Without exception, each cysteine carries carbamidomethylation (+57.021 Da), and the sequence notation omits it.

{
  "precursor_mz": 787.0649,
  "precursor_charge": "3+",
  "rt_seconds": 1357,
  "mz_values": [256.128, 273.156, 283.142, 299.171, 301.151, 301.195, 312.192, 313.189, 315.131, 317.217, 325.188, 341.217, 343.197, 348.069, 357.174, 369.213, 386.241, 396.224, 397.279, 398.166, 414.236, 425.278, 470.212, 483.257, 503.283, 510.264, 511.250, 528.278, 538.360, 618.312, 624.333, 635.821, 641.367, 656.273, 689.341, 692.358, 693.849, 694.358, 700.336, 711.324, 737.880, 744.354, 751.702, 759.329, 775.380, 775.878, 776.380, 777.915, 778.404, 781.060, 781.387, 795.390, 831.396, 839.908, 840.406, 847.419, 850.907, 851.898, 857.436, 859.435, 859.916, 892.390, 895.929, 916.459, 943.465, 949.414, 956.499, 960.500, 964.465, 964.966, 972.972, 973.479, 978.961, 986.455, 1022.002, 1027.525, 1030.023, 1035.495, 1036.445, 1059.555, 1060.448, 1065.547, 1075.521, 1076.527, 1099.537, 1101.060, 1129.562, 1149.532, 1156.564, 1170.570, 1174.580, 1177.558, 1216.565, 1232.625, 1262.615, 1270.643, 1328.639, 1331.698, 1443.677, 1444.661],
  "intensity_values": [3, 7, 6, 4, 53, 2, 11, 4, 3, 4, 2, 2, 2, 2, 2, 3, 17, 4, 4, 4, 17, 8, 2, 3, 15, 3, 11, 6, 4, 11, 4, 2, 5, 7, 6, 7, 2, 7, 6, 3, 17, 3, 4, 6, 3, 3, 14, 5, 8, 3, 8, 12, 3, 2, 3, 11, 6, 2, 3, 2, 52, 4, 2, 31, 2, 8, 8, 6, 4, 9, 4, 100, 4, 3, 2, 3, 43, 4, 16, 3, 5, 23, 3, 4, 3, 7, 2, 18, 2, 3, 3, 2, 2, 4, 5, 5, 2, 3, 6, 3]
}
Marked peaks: 273.156 (a4) | 283.142 (b4-H2O) | 299.171 (int(AIN)) | 301.151 (b4) | 313.189 (int(GAAI)) | 317.217 (y3) | 341.217 (int(INI)) | 343.197 (int(IASA)) | 386.241 (a5) | 396.224 (b5-H2O) | 414.236 (b5) | 503.283 (y5) | 510.264 (b6-H2O) | 511.250 (b6-NH3) | 528.278 (b6) | 618.312 (y6) | 624.333 (b7-NH3) | 641.367 (b7) | 689.341 (y7) | 694.358 (y14++) | 737.880 (y15++) | 776.380 (y8) | 781.060 (prec-H2O+++) | 781.387 (prec-NH3+++) | 795.390 (y16++) | 847.419 (y9) | 850.907 (y17-H2O++) | 859.916 (y17++) | 916.459 (y18++) | 943.465 (y10-NH3) | 960.500 (y10) | 964.465 (y19-H2O++) | 964.966 (y19-NH3++) | 973.479 (y19++) | 1030.023 (y20++) | 1065.547 (y21++) | 1075.521 (y11) | 1101.060 (y22++) | 1129.562 (y23++)
Sequences that fit:
* TGAAINIEDSGRVDIASAN(+0.98)GEAVK	99%
Modified residues: deamidation on N19
Molecular formula: C97H163N29O39
Calculated mass: 2358.1663 Da
Explained intensity: 67%
Backbone bonds with an ion: 18 of 23
Measured neutral mass: 2358.173 Da
Order not fixed by the main ion series: G11-V13, G20-E21, A22-K24

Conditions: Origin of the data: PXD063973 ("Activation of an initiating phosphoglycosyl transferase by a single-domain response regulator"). The sample under study is from Myxococcus xanthus DK 1622. Peptides were produced with trypsin as the protease. The mass spectrometer used was Orbitrap Exploris 480, with HCD as the fragmentation method.